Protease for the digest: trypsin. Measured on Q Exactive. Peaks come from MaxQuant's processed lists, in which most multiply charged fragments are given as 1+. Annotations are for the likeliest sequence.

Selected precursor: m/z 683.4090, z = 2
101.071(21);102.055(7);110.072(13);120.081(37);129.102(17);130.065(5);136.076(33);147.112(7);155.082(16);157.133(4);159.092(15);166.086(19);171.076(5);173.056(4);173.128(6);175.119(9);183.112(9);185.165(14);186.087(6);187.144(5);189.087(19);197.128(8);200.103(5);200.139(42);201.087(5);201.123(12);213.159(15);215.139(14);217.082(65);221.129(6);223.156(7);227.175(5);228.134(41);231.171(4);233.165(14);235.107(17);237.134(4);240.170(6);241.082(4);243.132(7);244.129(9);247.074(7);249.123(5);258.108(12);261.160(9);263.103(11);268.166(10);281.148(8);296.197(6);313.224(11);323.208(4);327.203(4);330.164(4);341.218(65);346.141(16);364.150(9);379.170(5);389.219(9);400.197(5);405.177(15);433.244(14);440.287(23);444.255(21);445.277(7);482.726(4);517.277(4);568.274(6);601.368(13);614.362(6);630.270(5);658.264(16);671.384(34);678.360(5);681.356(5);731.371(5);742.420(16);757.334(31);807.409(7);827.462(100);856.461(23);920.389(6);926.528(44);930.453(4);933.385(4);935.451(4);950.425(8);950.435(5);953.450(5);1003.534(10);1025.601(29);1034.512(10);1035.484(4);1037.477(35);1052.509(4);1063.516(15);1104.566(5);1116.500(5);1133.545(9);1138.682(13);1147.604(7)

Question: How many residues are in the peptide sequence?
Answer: Number of residues: 13.

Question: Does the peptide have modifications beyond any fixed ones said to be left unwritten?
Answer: No modification to report.

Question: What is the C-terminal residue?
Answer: Lysine (K)

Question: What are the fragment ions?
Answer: y1+ = 147.112 | y4+ = 445.277 | y6+ = 601.368 | y8+ = 827.462 | y9+ = 926.528 | y10+ = 1025.601 | y11+ = 1138.682 | b2+ = 228.134 | b3+ = 341.218 | b4+ = 440.287 | y1-H2O+ = 129.102 | b3-H2O+ = 323.208 | a2+ = 200.139 | a3+ = 313.224 | internal VVP = 296.197 | internal PEGVGQ = 568.274 | immonium Q = 101.071 | immonium E = 102.055

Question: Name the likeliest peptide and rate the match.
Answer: NLLVVPEGVGQIK
ID confidence: high
Alternative assignments: none

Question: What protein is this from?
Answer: Complement component C3 (NvC3-1, B9X080), residues 920 to 932.

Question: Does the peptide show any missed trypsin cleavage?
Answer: Count: 0.

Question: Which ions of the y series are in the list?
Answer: y1, y4, y6, y8, y9, y10 and y11.

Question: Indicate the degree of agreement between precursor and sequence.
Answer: Theoretical m/z 683.4087; mass error +0.5 ppm.